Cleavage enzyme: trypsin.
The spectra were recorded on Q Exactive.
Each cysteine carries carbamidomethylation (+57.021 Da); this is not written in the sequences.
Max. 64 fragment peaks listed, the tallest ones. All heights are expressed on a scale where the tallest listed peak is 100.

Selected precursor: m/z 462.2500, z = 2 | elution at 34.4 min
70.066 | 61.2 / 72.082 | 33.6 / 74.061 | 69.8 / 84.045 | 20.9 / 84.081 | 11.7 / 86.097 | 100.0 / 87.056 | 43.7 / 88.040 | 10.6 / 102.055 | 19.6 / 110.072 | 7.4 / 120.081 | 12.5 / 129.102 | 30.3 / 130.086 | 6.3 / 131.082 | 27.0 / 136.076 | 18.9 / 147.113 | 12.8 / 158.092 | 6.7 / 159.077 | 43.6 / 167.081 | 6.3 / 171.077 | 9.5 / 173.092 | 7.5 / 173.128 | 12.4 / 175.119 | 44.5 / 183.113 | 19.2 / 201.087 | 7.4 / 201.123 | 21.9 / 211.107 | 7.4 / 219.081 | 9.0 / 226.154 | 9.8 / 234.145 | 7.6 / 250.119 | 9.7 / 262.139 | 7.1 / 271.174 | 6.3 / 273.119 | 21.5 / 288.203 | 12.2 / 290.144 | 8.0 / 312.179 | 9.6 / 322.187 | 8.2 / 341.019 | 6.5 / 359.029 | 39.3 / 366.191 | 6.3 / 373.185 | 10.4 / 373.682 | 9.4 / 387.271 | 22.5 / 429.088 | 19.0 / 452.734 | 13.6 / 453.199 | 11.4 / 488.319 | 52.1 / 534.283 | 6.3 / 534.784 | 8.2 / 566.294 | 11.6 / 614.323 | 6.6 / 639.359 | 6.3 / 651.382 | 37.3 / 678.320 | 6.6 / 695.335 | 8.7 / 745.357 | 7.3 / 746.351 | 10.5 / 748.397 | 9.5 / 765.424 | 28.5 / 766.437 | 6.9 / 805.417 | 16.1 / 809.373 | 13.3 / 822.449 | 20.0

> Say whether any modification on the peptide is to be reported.
Modifications to report: none.

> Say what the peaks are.
* 175.119 = y1+
* 288.203 = y2+
* 387.271 = y3+
* 488.319 = y4+
* 651.382 = y5+
* 765.424 = y6+
* 822.449 = y7+
* 159.077 = b2+
* 273.119 = b3+
* 158.092 = y1-NH3+
* 271.174 = y2-NH3+
* 748.397 = y6-NH3+
* 805.417 = y7-NH3+
* 74.061 = a1+
* 131.082 = a2+
* 173.128 = int(TV-CO)
* 183.113 = int(TV-H2O)
* 201.123 = int(TV)
* 72.082 = Imm-V
* 86.097 = Imm-L/I
* 87.056 = Imm-N
* 136.076 = Imm-Y

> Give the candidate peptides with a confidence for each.
1. TGNYTVLR | 99%